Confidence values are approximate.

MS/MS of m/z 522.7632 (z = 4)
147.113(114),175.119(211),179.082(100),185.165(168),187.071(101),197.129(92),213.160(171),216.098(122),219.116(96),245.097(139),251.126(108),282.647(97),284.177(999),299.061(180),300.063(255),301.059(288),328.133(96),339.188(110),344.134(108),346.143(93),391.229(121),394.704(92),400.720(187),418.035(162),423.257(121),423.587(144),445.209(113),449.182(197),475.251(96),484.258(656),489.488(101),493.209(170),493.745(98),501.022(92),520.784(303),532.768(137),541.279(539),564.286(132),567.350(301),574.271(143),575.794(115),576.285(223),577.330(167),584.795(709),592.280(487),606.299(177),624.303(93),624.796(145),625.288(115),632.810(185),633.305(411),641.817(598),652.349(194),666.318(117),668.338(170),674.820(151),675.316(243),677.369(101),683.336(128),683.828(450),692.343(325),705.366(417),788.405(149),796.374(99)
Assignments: 175.119: y1; 567.350: y4; 284.177: y4++; 391.229: y6++; 484.258: y8++; 541.279: y9++; 584.795: y10++; 641.817: y11++; 692.343: y12++; 197.129: b2; 445.209: b4; 592.280: b5; 705.366: b6; 475.251: y8-H2O++; 532.768: y9-NH3++; 575.794: y10-H2O++; 576.285: y10-NH3++; 632.810: y11-H2O++; 633.305: y11-NH3++; 683.336: y12-H2O++; 683.828: y12-NH3++; 574.271: b5-H2O; 788.405: b7-H2O; 564.286: a5; 677.369: a6; 187.071: GE internal; 216.098: TN internal; 245.097: PM[+15.9949] internal; 328.133: PM[+15.9949]T-H2O internal; 346.143: PM[+15.9949]T internal; 493.209: PM[+15.9949]TF internal; 606.299: PM[+15.9949]TFI internal
Proposed peptide: VPM[+15.9949]TFITNSNGEVDHRVR
Estimated probability: 0.98
Mods: oxidation on M3
Precursor error: +0.9 ppm
Share of listed intensity explained: 65%
Bonds covered: 11 of 17
Precursor neutral mass: 2087.024 Da
Order not fixed by the main ion series: V1-P2, M3-T4, G11-E12, V13-D14, H15-V17

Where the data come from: Sample species: Homo sapiens. The sample: strain: U2OS; treatment: untreated; time: 0 h; extract: His10-SUMO-2 conjugate purification (denaturing). Digestion enzyme: trypsin. MS2 fragmentation method: HCD.